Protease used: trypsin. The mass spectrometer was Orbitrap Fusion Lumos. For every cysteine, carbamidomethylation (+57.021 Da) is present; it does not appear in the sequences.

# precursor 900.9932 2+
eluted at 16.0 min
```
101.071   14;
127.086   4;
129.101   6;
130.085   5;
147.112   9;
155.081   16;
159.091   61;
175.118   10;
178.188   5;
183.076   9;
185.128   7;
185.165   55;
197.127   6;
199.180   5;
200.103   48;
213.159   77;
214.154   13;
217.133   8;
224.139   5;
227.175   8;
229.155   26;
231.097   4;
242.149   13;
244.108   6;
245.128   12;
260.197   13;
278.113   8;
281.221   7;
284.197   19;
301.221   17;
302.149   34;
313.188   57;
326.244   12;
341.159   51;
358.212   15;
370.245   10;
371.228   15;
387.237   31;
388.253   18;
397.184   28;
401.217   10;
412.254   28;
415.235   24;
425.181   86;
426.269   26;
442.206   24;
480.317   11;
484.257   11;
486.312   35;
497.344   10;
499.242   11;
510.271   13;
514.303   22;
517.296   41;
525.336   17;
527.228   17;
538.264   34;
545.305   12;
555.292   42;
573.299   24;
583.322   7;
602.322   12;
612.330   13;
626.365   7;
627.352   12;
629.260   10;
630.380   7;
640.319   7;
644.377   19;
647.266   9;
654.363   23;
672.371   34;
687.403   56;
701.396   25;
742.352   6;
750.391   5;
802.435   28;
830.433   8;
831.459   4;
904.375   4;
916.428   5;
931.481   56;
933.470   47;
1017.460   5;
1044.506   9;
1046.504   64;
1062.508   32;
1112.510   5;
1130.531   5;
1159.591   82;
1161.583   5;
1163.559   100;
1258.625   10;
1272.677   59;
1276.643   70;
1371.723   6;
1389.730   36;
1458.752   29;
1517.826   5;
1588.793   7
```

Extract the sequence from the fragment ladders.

The uncharged mass of the precursor at m/z 900.9932 (2+) is 1799.972 Da.

With water plus a proton (19.018) as the starting point, the y ladder from the C-terminus reads:
y1 147.112: +128.094 = K
y2 260.197: +113.085 = L/I
y3 388.253: +128.056 = Q
y4 517.296: +129.043 = E
y5 630.380: +113.084 = L/I
y6 687.403: +57.023 = G
y7 802.435: +115.032 = D
y8 933.470: +131.035 = M
y9 1062.508: +129.038 = E
y10 1163.559: +101.051 = T
y11 1276.643: +113.084 = L/I
y12 1389.730: +113.087 = L/I
Last y ion to whole peptide (MH+): 411.25 = residues left unassigned

b series, read from the N-terminus, starting from a proton (1.007):
b2 213.159: +212.152 = possibly L/I + V (order not shown)
b3 284.197: +71.038 = A
b4 412.254: +128.057 = Q
b5 525.336: +113.082 = L/I

These steps get as far as (212.152 Da)AQLLTEMDGLEQLK, leaving the gaps open. Each L may be isoleucine.

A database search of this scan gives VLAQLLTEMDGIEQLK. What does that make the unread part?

212.152 Da is VL, whose residues add up to 212.152.
Calculated mass 1799.970 Da; observed 1799.972 Da.

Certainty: 99%
Peak identities:
m/z 101.071: Q immonium
m/z 129.101: y1-H2O
m/z 130.085: y1-NH3
m/z 147.112: y1
m/z 185.165: a2
m/z 213.159: b2
m/z 260.197: y2
m/z 284.197: b3
m/z 313.188: int(LAQ)
m/z 370.245: y3-H2O
m/z 371.228: y3-NH3
m/z 388.253: y3
m/z 412.254: b4
m/z 426.269: int(LAQL)
m/z 497.344: a5
m/z 517.296: y4
m/z 525.336: b5
m/z 630.380: y5
m/z 687.403: y6
m/z 750.391: y13-H2O(2+)
m/z 802.435: y7
m/z 933.470: y8
m/z 1044.506: y9-H2O
m/z 1062.508: y9
m/z 1163.559: y10
m/z 1258.625: y11-H2O
m/z 1276.643: y11
m/z 1371.723: y12-H2O
m/z 1389.730: y12